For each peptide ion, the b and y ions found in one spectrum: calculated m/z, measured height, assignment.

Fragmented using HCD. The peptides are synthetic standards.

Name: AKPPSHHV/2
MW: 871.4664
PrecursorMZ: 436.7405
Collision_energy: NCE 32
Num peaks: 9
200.139 14 b2
255.145 19 y2
288.648 10 y5^2
297.192 1 b3
337.174 66 y6^2
392.204 6 y3
479.236 7 y4
576.289 39 y5
673.342 100 y6

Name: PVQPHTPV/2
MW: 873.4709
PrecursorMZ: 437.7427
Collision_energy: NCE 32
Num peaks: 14
118.086 5 y1
197.128 23 b2
215.139 100 y2
280.153 11 b5^2
316.187 10 y3
325.187 22 b3
330.677 4 b6^2
422.240 3 b4
453.246 5 y4
550.298 9 y5
559.299 9 b5
660.346 14 b6
678.357 3 y6
777.425 3 y7

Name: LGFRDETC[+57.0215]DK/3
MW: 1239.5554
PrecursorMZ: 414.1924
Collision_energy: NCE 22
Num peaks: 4
171.113 3 b2
523.218 1 y4
535.732 19 y8^2
564.243 100 y9^2

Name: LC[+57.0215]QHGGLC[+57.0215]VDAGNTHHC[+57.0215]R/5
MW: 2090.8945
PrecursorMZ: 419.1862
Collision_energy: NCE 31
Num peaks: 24
175.119 30 y1
236.608 4 y3^2
274.122 9 b2
305.137 26 y4^2
327.145 16 b6^2
335.150 47 y2
355.661 17 y5^2
383.687 22 b7^2
412.683 11 y6^2
441.193 65 y7^2
463.702 9 b8^2
472.209 100 y3
476.712 73 y8^2
513.236 4 b9^2
534.225 56 y9^2
539.240 8 b4
596.261 5 b5
609.267 46 y4
653.282 59 b6
710.315 18 y5
766.366 38 b7
824.358 6 y6
881.380 8 y7
926.397 8 b8